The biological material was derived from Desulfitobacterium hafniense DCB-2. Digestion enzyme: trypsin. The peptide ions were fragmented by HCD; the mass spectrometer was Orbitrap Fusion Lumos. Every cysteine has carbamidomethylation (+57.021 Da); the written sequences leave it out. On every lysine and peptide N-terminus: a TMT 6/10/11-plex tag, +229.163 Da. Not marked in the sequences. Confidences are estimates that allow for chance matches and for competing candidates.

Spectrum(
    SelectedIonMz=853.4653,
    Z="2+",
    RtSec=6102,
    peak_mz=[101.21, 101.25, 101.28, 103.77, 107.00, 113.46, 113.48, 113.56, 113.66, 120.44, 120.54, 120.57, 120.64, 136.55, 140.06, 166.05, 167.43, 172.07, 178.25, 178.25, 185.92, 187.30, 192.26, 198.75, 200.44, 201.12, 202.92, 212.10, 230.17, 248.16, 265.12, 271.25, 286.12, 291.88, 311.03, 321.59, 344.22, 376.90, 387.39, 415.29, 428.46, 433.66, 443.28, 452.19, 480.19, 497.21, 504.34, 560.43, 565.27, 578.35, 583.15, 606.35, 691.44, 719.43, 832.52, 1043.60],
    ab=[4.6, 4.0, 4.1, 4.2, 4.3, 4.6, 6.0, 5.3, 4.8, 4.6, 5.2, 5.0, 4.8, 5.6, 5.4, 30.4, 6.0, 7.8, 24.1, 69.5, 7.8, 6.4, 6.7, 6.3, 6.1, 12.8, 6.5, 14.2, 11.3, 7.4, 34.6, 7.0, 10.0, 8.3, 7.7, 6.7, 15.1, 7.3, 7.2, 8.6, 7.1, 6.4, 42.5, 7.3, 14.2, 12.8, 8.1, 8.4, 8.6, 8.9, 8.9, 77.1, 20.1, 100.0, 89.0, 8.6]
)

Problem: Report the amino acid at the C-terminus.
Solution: M, methionine.

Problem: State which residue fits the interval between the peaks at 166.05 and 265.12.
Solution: Subtraction gives 99.07, which matches the residue mass of valine (V) (99.07).

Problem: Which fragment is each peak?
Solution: 166.05 -> y1, 265.12 -> y2, 344.22 -> b1, 443.28 -> b2, 606.35 -> b3, 719.43 -> b4, 832.52 -> b5, 1043.60 -> b7, 201.12 -> y2-64, 415.29 -> a2, 578.35 -> a3, 691.44 -> a4, 172.07 -> int(NG), 212.10 -> int(PN), 286.12 -> int(NNG), 497.21 -> int(PNNGN), 230.17 -> intact tag

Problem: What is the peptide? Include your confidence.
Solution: NVYILPNNGNIVM[+15.9949] - almost certain, 99%

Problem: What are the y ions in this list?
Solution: y1 and y2.

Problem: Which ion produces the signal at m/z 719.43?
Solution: mz=719.43; ion=b4; description=the first 4 residues (NVYI), charge 1+

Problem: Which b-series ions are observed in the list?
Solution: b1, b2, b3, b4, b5 and b7.